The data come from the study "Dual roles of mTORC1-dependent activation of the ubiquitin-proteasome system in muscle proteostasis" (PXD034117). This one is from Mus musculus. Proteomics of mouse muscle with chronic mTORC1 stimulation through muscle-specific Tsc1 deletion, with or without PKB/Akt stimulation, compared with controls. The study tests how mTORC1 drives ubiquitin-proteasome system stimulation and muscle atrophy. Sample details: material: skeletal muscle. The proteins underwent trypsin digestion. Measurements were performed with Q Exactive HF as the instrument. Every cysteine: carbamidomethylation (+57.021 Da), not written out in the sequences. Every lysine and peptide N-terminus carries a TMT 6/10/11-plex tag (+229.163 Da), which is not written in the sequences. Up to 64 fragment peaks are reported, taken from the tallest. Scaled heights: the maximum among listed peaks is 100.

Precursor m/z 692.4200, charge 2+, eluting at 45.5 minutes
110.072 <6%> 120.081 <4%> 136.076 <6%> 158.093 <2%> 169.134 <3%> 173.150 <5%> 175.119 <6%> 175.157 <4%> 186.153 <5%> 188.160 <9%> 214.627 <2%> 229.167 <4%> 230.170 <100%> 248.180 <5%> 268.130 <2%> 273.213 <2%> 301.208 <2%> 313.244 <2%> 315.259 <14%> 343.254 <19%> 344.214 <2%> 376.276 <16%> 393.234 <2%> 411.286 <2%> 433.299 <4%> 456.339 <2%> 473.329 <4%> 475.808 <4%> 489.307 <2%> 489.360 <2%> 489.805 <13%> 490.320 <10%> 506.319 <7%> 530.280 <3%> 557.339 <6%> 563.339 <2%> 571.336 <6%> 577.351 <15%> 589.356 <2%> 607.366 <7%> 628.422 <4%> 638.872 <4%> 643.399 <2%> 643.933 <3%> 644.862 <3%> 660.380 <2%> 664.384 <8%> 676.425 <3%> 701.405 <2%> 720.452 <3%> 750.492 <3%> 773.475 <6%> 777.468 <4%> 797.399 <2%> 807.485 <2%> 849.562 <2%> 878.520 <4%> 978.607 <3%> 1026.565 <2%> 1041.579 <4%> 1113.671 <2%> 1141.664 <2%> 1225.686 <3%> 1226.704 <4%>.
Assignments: 376.276 (y1 +K), 490.320 (y2 +N), 577.351 (y3 +S), 664.384 (y4 +S), 777.468 (y5 +L), 878.520 (y6 +T), 1041.579 (y7 +Y), 343.254 (b1 +I), 506.319 (b2 +Y), 607.366 (b3 +T), 720.452 (b4 +L), 807.485 (b5 +S), 589.356 (b3-18), 315.259 (a1), 136.076 (immonium Y), 230.170 (cleaved tag)
Potential peptides:
  IYTLSSNK (near certain)
Mods: only the fixed ones | Elemental formula: C57[13C]8H108N12[15N]2O18 | Theoretical neutral mass: 1382.8175 Da | Mass error: +5.7 ppm | Share of listed intensity explained: 57% | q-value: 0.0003 | Protein match: Sorbin and SH3 domain-containing protein 2 (Sorbs2, Q3UTJ2) | Organism: Mus musculus | Observed mass: 1382.825 Da | Order not fixed by the main ion series: none
Further peaks fit a co-eluting peptide: YKVEYYPVSGGK/3 at m/z 693.07, with 433.299 (y2), 676.425 (y5), 750.492 (b2), 773.475 (y6), 849.562 (b3), 978.607 (b4), 1141.664 (b5)